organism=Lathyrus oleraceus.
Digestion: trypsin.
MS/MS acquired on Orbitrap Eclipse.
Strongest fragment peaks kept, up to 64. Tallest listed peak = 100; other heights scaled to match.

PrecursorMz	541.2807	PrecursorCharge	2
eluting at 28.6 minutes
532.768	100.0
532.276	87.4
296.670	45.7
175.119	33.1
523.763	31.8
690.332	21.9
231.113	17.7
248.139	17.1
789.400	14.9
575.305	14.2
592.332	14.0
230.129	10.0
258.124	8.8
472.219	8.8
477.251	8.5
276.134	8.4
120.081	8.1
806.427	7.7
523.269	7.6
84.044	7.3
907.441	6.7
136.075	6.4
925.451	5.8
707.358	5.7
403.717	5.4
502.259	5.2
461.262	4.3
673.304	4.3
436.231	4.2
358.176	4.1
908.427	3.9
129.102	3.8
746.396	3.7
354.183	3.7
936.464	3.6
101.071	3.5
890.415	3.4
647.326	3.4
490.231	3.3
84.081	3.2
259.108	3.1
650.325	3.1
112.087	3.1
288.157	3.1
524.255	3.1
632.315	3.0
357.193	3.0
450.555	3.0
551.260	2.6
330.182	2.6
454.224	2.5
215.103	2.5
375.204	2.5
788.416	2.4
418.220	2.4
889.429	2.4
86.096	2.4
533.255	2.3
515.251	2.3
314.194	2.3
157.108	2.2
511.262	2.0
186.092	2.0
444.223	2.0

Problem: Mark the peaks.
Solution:
- 84.044: imm(Q-NH3)
- 101.071: a1
- 112.087: imm(R-NH3)
- 120.081: imm(F)
- 157.108: y1-H2O
- 175.119: y1
- 215.103: internal VD
- 248.139: a2
- 258.124: b2-H2O
- 259.108: b2-NH3
- 276.134: b2
- 288.157: y4-NH3^2
- 296.670: y4^2
- 314.194: y2-NH3
- 354.183: y5^2
- 357.193: b3-H2O
- 358.176: b3-NH3
- 375.204: b3
- 403.717: y6^2
- 418.220: internal NFR
- 454.224: b7^2
- 461.262: y3-NH3
- 472.219: b4-H2O
- 477.251: y7^2
- 490.231: b4
- 532.276: prec-H2O^2
- 532.768: prec-NH3^2
- 575.305: y4-NH3
- 592.332: y4
- 690.332: y5-NH3
- 707.358: y5
- 788.416: y6-H2O
- 789.400: y6-NH3
- 806.427: y6
- 889.429: b7-H2O
- 890.415: b7-NH3
- 907.441: b7
- 936.464: y7-NH3

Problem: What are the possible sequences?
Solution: {"QFVDNFRR": "near certain"}

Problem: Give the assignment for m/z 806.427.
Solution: The signal at m/z 806.427 corresponds to y6, namely the last 6 residues (VDNFRR), charge 1+.

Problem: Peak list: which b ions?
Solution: b2, b3, b4 and b7.

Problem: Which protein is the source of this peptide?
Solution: Protochlorophyllide reductase, chloroplastic (3PCR, Q01289, Pisum sativum), residues 153 to 160 (not unique: other genes encoding it, 1).

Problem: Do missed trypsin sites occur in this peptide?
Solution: 1 (after R7).